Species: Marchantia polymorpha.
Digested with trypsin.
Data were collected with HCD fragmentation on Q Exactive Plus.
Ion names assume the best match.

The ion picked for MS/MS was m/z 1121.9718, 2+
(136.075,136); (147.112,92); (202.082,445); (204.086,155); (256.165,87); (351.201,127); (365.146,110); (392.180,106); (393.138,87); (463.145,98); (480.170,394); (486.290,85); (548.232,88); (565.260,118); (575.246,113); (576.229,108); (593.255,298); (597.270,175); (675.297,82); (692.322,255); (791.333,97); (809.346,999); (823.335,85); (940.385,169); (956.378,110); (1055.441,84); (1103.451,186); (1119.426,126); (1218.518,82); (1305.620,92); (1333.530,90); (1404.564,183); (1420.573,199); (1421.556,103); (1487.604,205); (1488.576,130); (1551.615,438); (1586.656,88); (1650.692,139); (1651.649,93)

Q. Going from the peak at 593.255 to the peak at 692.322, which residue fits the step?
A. The gap amounts to 99.067; the matching residue is valine (V) at residue mass 99.068.

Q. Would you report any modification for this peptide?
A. Yes. To be listed: oxidation on M12.

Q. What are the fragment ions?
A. {"147.112": "y1", "351.201": "y3", "597.270": "y5", "809.346": "y7", "956.378": "y8", "1218.518": "y10", "1333.530": "y11", "1420.573": "y12", "1551.615": "y13", "1650.692": "y14", "202.082": "b2", "365.146": "b3", "480.170": "b4", "593.255": "b5", "692.322": "b6", "791.333": "y7-H2O", "1055.441": "y9-CH4SO", "1487.604": "y13-CH4SO", "463.145": "b4-NH3", "575.246": "b5-H2O", "576.229": "b5-NH3", "675.297": "b6-NH3", "565.260": "a5", "392.180": "int(YDL)", "393.138": "int(NYD)", "136.075": "Y immonium"}

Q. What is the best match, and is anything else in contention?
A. SNYDLVMSDVYM[Oxidation]PDMDGFK - firm

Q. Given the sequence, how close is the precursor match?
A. The theoretical m/z is 1121.9707, which gives an error of +1.0 ppm.

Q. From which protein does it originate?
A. Two-component response regulator (Mp_4g20600, A0AAF6BC10), residues 89 to 107 (shared; other genes: 1).

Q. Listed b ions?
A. b2, b3, b4, b5 and b6.

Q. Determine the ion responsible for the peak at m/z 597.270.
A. Identity of m/z 597.270: y5 - the last 5 residues (MDGFK), charge 1+.